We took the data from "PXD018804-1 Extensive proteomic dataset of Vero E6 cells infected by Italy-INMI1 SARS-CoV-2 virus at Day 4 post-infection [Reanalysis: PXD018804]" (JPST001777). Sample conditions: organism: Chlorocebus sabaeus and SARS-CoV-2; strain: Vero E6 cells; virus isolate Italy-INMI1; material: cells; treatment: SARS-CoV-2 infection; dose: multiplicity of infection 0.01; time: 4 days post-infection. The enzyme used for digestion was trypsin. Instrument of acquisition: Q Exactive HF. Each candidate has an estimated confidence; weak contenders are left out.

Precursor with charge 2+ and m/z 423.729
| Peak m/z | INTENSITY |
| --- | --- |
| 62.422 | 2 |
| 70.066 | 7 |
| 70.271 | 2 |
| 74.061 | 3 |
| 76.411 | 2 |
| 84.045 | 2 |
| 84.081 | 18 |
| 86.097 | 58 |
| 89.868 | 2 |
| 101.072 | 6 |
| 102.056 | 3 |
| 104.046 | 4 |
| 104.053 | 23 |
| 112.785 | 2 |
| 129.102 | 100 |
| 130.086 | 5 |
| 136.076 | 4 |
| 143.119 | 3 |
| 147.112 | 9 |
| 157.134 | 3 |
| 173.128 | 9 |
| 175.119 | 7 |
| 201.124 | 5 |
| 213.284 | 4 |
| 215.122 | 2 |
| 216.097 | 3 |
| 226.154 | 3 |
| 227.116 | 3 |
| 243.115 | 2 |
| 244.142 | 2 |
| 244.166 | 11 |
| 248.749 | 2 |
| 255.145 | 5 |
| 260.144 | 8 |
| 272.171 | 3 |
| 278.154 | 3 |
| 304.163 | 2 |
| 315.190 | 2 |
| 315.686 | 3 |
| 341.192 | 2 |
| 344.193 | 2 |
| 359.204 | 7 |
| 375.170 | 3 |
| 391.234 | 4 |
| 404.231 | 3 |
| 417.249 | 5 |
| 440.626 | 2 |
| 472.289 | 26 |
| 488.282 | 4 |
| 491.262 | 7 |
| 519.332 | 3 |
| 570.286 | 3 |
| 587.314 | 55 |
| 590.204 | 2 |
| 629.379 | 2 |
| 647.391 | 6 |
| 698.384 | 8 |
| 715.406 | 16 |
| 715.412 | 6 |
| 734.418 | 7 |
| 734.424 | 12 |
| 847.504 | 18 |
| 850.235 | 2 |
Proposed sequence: MKDLSPR
Match confidence: 99%
Mods: none | Elemental formula: C35H63N11O11S | Monoisotopic mass: 845.4429 Da | Intensity explained: 47% | Bonds covered: 6 of 6 | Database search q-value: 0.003 | Neutral mass: 845.443 Da | Residues whose order the peaks leave open: none
Marked peaks:
ion	m/z
imm P	70.066
imm K-NH3	84.081
imm L/I	86.097
imm M	104.053
internal LS-CO	173.128
y1	175.119
internal LS	201.124
b2-NH3	243.115
y2-NH3	255.145
b2	260.144
y2	272.171
y3-H2O	341.192
y3	359.204
b3	375.170
y4	472.289
y5-NH3	570.286
y5	587.314
y6-NH3	698.384
y6	715.412